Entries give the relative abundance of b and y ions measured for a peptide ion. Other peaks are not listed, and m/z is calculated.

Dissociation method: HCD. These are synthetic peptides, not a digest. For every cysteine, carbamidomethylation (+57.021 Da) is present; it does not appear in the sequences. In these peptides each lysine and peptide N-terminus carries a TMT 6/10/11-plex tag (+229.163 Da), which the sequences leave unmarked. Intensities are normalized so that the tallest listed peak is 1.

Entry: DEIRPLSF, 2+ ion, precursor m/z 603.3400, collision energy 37
- 166.086;0.222 = y1
- 253.118;0.286 = y2
- 345.197;0.413 = b1
- 372.216;0.556 = b4++
- 420.742;0.048 = b5++
- 474.240;1.000 = b2
- 477.285;0.159 = b6++
- 520.801;0.270 = b7++
- 587.324;0.460 = b3
- 619.356;0.095 = y5
- 732.440;0.683 = y6
- 743.425;0.079 = b4
- 861.483;0.730 = y7

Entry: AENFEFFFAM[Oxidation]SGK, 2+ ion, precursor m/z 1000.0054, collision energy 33
- 301.207;0.611 = b1
- 376.276;0.444 = y1
- 430.250;0.889 = b2
- 433.297;0.722 = y2
- 520.329;0.722 = y3
- 544.293;0.611 = b3
- 667.365;0.167 = y4
- 691.361;0.500 = b4
- 738.402;0.278 = y5
- 820.404;1.000 = b5
- 885.470;0.222 = y6
- 1032.539;0.167 = y7
- 1114.541;0.500 = b7
- 1179.607;0.111 = y8
- 1261.609;0.222 = b8
- 1308.650;0.056 = y9
- 1332.646;0.222 = b9

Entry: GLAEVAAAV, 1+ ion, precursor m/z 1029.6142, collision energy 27
- 287.192;0.030 = b1
- 400.276;0.140 = b2
- 471.313;0.180 = b3
- 600.355;0.590 = b4
- 699.424;0.800 = b5
- 770.461;0.830 = b6
- 841.498;1.000 = b7
- 912.535;0.880 = b8

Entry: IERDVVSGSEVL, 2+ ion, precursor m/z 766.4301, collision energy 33
- 132.102;0.030 = y1
- 231.170;0.070 = y2
- 343.254;0.020 = b1
- 471.285;0.050 = b6++
- 472.297;0.020 = b2
- 514.801;0.030 = b7++
- 543.311;0.030 = b8++
- 586.827;0.080 = b9++
- 651.349;1.000 = b10++
- 700.883;0.580 = b11++
- 743.425;0.050 = b4
- 842.493;0.020 = b5
- 941.562;0.030 = b6
- 1060.563;0.010 = y10
- 1085.615;0.010 = b8
- 1172.647;0.020 = b9
- 1189.606;0.020 = y11
- 1301.690;0.080 = b10

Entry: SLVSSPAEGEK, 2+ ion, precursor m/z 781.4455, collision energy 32
- 317.202;0.410 = b1
- 376.276;0.440 = y1
- 430.286;0.670 = b2
- 473.756;0.010 = y7++
- 505.318;0.080 = y2
- 529.355;0.860 = b3
- 562.340;0.570 = y3
- 616.387;0.490 = b4
- 691.382;0.160 = y4
- 703.419;0.640 = b5
- 762.419;0.080 = y5
- 800.472;0.010 = b6
- 859.472;1.000 = y6
- 871.509;0.090 = b7
- 946.504;0.360 = y7
- 1000.551;0.260 = b8
- 1033.536;0.830 = y8
- 1057.573;0.050 = b9
- 1132.605;0.350 = y9
- 1186.615;0.170 = b10
- 1245.689;0.170 = y10

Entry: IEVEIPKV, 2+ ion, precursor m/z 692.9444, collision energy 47
- 343.254;0.560 = b1
- 472.297;1.000 = b2
- 475.344;0.130 = y2
- 571.365;0.410 = b3
- 572.397;0.820 = y3
- 685.481;0.070 = y4
- 700.408;0.850 = b4
- 813.492;0.100 = b5
- 814.524;0.050 = y5
- 913.592;0.010 = y6

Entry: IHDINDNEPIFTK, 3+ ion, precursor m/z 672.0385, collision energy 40
- 240.660;0.280 = b2++
- 298.174;0.690 = b3++
- 343.254;0.350 = b1
- 354.716;0.130 = b4++
- 376.276;0.530 = y1
- 411.737;0.140 = b5++
- 417.768;0.010 = y5++
- 469.251;0.240 = b6++
- 477.323;0.630 = y2
- 480.313;0.280 = b2
- 526.272;0.050 = b7++
- 590.793;0.020 = b8++
- 595.340;1.000 = b3
- 624.392;0.920 = y3
- 708.424;0.150 = b4
- 737.476;0.210 = y4
- 822.467;0.080 = b5
- 834.529;0.350 = y5
- 937.494;0.140 = b6
- 1051.537;0.090 = b7
- 1180.580;0.040 = b8

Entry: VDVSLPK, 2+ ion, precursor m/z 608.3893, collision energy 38
- 329.239;0.190 = b1
- 376.276;0.080 = y1
- 444.266;0.560 = b2
- 473.328;1.000 = y2
- 543.334;0.170 = b3
- 586.413;0.110 = y3
- 630.366;0.350 = b4
- 673.445;0.170 = y4
- 743.450;0.320 = b5
- 772.513;0.180 = y5
- 840.503;0.010 = b6
- 887.540;0.150 = y6

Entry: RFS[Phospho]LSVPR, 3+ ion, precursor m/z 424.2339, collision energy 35
- 136.589;0.020 = y2++
- 175.119;0.320 = y1
- 186.124;0.020 = y3++
- 193.639;0.500 = b1++
- 229.640;0.010 = y4++
- 267.173;0.130 = b2++
- 272.172;0.650 = y2
- 350.673;0.070 = b3++
- 371.240;0.260 = y3
- 450.731;0.020 = b5++
- 458.272;1.000 = y4
- 533.340;0.030 = b2
- 571.356;0.300 = y5

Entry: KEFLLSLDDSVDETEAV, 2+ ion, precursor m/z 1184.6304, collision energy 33
- 118.086;0.020 = y1
- 189.123;0.030 = y2
- 587.428;0.090 = b1
- 702.929;0.540 = b8++
- 716.471;0.080 = b2
- 760.442;0.840 = b9++
- 803.958;0.520 = b10++
- 853.492;0.200 = b11++
- 863.539;0.100 = b3
- 911.006;1.000 = b12++
- 975.527;0.630 = b13++
- 976.623;0.180 = b4
- 1026.051;0.250 = b14++
- 1089.707;0.210 = b5
- 1090.572;0.290 = b15++
- 1126.091;0.150 = b16++
- 1176.739;0.090 = b6
- 1289.823;0.050 = b7
- 1404.850;0.090 = b8
- 1519.877;0.040 = b9
- 1606.909;0.050 = b10

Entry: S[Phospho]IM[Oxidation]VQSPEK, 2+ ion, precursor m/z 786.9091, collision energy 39
- 376.276;0.590 = y1
- 397.169;0.230 = b1
- 505.318;0.070 = y2
- 510.253;0.020 = b2
- 532.286;0.030 = y7++
- 602.371;1.000 = y3
- 657.288;0.030 = b3
- 689.403;0.590 = y4
- 756.356;0.020 = b4
- 817.462;0.240 = y5
- 916.530;0.150 = y6
- 1063.566;0.020 = y7

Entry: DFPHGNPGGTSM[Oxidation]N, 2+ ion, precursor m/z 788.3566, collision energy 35
- 133.061;0.070 = y1
- 280.096;0.230 = y2
- 345.197;0.550 = b1
- 367.128;0.140 = y3
- 449.224;0.940 = b6++
- 468.176;0.030 = y4
- 492.266;0.810 = b2
- 497.751;0.160 = b7++
- 525.197;0.020 = y5
- 526.262;0.220 = b8++
- 554.772;0.260 = b9++
- 582.219;0.030 = y6
- 589.318;0.200 = b3
- 605.296;0.110 = b10++
- 616.262;0.070 = y12++
- 648.812;0.110 = b11++
- 679.272;0.480 = y7
- 722.330;0.030 = b12++
- 726.377;0.490 = b4
- 783.399;0.340 = b5
- 897.442;1.000 = b6
- 1051.516;0.060 = b8
- 1108.537;0.040 = b9
- 1209.585;0.030 = b10

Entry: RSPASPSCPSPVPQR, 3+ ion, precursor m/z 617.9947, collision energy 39
- 175.119;0.440 = y1
- 193.639;0.070 = b1++
- 200.619;0.040 = y3++
- 237.155;0.090 = b2++
- 298.679;0.180 = y5++
- 303.178;0.030 = y2
- 321.200;0.100 = b4++
- 342.195;0.080 = y6++
- 364.716;0.350 = b5++
- 386.271;0.090 = b1
- 390.722;0.170 = y7++
- 400.230;0.780 = y3
- 413.243;0.120 = b6++
- 456.759;0.390 = b7++
- 470.737;0.090 = y8++
- 473.303;0.050 = b2
- 499.299;0.080 = y4
- 536.774;0.790 = b8++
- 562.779;0.060 = y10++
- 585.300;0.070 = b9++
- 596.352;0.960 = y5
- 628.816;0.390 = b10++
- 641.393;0.060 = b4
- 677.343;0.050 = b11++
- 683.383;0.320 = y6
- 726.877;0.160 = b12++
- 728.425;0.130 = b5
- 780.436;1.000 = y7
- 839.433;0.040 = b14++
- 912.510;0.070 = b7
- 940.467;0.110 = y8
- 1027.499;0.100 = y9
- 1072.541;0.030 = b8
- 1124.552;0.070 = y10
- 1256.625;0.010 = b10
- 1379.674;0.010 = y13